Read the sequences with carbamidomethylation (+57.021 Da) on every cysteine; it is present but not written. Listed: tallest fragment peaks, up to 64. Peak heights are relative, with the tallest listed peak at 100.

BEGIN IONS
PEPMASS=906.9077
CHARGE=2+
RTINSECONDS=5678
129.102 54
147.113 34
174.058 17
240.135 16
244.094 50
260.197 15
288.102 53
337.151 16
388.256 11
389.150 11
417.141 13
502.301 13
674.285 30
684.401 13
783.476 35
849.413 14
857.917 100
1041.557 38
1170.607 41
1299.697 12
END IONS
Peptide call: (ac)-MNEKEEEVS(ph)LNQIK (0.99)
Chemical formula: C72H122N19O31PS | Monoisotopic mass: 1811.8012 Da | Error: -0.2 ppm | Share of listed intensity explained: 90% | Cleavages seen: 8 of 13 | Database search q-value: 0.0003 | Taxon: Caenorhabditis elegans | Neutral mass: 1811.801 Da | Residues the ladder does not order: K4-E5, E6-L10
Peak annotations:
129.102	y1-H2O
147.113	y1
174.058	b1
244.094	int. NE
260.197	y2
288.102	b2
388.256	y3
389.150	a3
417.141	b3
502.301	y4
674.285	b5
684.401	y6-H3PO4
783.476	y7-H3PO4
857.917	precursor-H3PO4^2
1041.557	y9-H3PO4
1170.607	y10-H3PO4

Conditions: The material is from Caenorhabditis elegans. Recorded for this sample: material: whole animals, neuronal proteins labelled by TurboID; genotype: pan-neuronal pkc-1(A160E) gain of function; pan-neuronal TurboID; time: young adult; extract: streptavidin-enriched proteins, phosphopeptides. Protease for the digest: trypsin. MS instrument: Q Exactive HF | fragmentation: HCD.